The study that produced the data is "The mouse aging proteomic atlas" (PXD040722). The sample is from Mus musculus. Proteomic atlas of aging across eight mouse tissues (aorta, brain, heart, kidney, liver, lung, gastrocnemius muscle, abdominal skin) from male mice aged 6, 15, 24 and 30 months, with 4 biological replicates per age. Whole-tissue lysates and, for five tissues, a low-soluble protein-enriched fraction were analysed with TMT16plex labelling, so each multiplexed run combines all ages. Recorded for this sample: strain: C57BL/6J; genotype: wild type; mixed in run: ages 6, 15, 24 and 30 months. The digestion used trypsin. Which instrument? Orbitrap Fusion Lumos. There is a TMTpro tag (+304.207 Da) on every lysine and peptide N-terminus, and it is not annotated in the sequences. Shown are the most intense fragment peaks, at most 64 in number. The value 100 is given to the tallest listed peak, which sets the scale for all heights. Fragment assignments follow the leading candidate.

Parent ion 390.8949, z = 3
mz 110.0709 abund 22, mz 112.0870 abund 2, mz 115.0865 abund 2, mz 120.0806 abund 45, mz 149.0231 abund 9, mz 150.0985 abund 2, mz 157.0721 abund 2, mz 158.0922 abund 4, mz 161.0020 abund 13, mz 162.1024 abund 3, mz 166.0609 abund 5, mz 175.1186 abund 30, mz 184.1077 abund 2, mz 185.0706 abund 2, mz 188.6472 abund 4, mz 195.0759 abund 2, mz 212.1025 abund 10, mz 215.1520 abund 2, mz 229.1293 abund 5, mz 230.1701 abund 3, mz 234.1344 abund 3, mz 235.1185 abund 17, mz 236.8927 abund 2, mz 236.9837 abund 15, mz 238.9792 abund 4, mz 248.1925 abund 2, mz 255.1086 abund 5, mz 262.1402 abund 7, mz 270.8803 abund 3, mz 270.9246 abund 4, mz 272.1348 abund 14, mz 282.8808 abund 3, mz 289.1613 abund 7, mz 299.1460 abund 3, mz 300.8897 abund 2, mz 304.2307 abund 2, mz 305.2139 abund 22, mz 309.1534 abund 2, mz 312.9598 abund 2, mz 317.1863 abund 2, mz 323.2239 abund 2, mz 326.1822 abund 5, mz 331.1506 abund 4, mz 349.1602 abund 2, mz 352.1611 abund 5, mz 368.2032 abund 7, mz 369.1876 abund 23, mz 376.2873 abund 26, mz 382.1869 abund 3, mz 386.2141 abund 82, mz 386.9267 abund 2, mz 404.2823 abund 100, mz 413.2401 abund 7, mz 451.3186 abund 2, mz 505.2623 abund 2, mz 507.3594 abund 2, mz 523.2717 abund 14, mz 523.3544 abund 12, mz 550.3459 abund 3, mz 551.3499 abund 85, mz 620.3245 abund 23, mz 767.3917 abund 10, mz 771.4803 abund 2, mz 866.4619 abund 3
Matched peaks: y1 175.1186, y2 289.1613, y3 386.2141, y4 523.2717, y4²⁺ 262.1402, y5 620.3245, y6 767.3917, b1 404.2823, b2 551.3499, y1-NH3 158.0922, y2-NH3 272.1348, y3-H2O 368.2032, y3-NH3 369.1876, y4-H2O 505.2623, a1 376.2873, a2 523.3544, internal PN-CO 184.1077, internal PN 212.1025, internal PH 235.1185, internal HPN 349.1602, internal FPH 382.1869, H immonium 110.0709, R-NH3 immonium 112.0870, F immonium 120.0806, intact tag 305.2139
Peptide: VFPHPNR (99%)
Modified residues: only the fixed ones | Chemical formula: C48[13C]7H84N14[15N]2O12 | Calculated monoisotopic mass: 1169.6630 Da | Mass error: -0.1 ppm | Source protein: Y-box-binding protein 3 (Ybx3, Q9JKB3) | Location: 244-250